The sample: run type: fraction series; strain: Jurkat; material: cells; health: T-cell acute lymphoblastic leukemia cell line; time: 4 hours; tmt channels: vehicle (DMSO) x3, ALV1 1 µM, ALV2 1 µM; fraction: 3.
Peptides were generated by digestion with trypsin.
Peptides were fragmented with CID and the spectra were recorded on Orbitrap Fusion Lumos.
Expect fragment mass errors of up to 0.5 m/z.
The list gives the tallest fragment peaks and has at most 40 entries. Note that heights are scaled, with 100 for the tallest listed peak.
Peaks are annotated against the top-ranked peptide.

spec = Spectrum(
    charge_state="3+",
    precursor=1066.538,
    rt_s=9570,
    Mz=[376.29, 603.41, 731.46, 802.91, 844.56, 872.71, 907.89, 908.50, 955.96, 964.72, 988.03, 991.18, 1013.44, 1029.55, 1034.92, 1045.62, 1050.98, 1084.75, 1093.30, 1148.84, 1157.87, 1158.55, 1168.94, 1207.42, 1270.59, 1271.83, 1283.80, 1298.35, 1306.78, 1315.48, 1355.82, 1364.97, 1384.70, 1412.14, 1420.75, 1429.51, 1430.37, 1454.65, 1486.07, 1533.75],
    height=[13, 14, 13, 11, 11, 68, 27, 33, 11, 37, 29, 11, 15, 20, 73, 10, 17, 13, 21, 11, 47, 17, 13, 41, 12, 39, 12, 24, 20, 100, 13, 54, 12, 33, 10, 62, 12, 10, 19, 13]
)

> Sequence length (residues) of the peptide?
Peptide length = 26 residues.

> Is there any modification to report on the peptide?
The answer is yes: carbamidomethylation on C14 and a TMT 6/10/11-plex tag on K26.

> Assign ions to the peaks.
376.29 y1, 603.41 y3, 731.46 y4, 844.56 y5, 872.71 y13^2, 907.89 y14^2, 964.72 y15^2, 1093.30 y17^2, 1157.87 y18^2, 1207.42 y19^2, 1271.83 y20^2, 1315.48 y21^2, 1364.97 y22^2, 1429.51 y23^2, 1486.07 y24^2, 991.18 y24^3, 1013.44 b9, 1270.59 b11, 1454.65 b13, 1298.35 b23^2, 1412.14 b25^2, 955.96 y15-NH3^2 or y15-H2O^2, 1168.94 b21-H2O^2 or b21-NH3^2, 1533.75 y25-NH3^2 or y25-H2O^2

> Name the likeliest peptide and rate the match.
NLLEVSEVEQELAC[Carbamidomethyl]QNDHSSALQNIK[TMT6plex]
Reliability: near certain, 99%

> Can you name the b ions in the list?
b9, b11, b13, b23 and b25.

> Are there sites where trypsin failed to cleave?
None were missed.